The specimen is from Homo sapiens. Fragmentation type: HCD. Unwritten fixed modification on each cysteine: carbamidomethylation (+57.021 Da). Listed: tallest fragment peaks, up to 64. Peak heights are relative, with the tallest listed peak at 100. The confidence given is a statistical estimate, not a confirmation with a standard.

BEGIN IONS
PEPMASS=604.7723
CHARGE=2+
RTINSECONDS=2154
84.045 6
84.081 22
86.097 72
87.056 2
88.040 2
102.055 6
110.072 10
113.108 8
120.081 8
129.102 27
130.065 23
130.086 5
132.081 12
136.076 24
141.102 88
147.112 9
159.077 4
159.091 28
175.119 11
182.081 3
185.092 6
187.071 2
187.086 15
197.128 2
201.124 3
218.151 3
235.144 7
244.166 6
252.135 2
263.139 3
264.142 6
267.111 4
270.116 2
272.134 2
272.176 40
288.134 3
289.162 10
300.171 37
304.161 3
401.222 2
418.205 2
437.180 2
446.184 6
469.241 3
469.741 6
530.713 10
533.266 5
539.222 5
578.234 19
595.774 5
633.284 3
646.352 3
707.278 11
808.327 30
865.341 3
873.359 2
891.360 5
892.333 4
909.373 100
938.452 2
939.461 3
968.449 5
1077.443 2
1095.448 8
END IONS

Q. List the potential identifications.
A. IWTTECENR (very strong)

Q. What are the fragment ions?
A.
m/z 909.373: y7+
m/z 86.097: L/I immonium
m/z 272.176: a2+
m/z 300.171: b2+
m/z 808.327: y6+
m/z 159.091: W immonium
m/z 578.234: y4+
m/z 175.119: y1+
m/z 707.278: y5+
m/z 289.162: y2+
m/z 1095.448: y8+
m/z 446.184: y7-H2O++
m/z 84.045: E-H2O immonium
m/z 102.055: E immonium
m/z 539.222: y8-H2O++
m/z 595.774: precursor-H2O++
m/z 891.360: y7-H2O+
m/z 288.134: internal WT
m/z 401.222: b3+
m/z 1077.443: y8-H2O+
m/z 418.205: y3+
m/z 87.056: N immonium
m/z 272.134: y2-NH3+

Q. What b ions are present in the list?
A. b2 and b3.

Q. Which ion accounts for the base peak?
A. For m/z 909.373, the assignment is y7+: the last 7 residues (TTECENR), charge 1+.